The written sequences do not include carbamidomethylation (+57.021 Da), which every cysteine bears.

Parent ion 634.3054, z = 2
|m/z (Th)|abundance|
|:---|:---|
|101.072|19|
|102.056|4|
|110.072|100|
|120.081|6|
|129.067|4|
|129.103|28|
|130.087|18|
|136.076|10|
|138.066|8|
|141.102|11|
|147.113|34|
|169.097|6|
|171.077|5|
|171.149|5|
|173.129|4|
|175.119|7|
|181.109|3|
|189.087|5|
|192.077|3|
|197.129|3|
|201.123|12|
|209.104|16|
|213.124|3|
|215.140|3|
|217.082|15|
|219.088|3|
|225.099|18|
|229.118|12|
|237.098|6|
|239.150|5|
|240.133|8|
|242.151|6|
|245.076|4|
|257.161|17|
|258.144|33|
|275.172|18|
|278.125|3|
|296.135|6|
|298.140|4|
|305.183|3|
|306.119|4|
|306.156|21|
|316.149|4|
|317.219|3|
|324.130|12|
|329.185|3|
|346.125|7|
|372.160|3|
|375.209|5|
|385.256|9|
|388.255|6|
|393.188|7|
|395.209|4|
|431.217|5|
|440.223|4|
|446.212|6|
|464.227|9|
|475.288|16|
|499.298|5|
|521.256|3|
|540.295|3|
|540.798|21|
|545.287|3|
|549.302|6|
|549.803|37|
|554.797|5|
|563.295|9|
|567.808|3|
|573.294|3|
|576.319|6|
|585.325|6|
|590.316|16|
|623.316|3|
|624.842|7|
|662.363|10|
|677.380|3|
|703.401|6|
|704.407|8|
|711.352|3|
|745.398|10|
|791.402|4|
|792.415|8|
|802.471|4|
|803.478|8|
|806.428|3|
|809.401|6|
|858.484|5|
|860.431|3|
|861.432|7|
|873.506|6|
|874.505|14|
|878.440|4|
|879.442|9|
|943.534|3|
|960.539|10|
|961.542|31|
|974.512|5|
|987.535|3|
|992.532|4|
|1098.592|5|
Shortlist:
#1 TDELM(ox)YNPIR (confidence 90%)
Modifications: oxidation on M5
Precursor error: +3.8 ppm
Backbone bonds with an ion: 7 of 9
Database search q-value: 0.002
From protein: Glutathione peroxidase (gpx-5, Q93204)
Observed mass: 1266.596 Da
Peak annotations: 102.056 (immonium E); 136.076 (immonium Y); 175.119 (y1); 189.087 (a2); 217.082 (b2); 346.125 (b3); 385.256 (y3); 499.298 (y4); 662.363 (y5); 745.398 (y6-CH4SO); 809.401 (y6); 858.484 (y7-CH4SO)

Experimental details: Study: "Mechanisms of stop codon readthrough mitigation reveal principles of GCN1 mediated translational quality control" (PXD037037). Organisms in this study: Caenorhabditis elegans and Homo sapiens. Protein cleavage by trypsin. Acquisition: HCD on Q Exactive HF.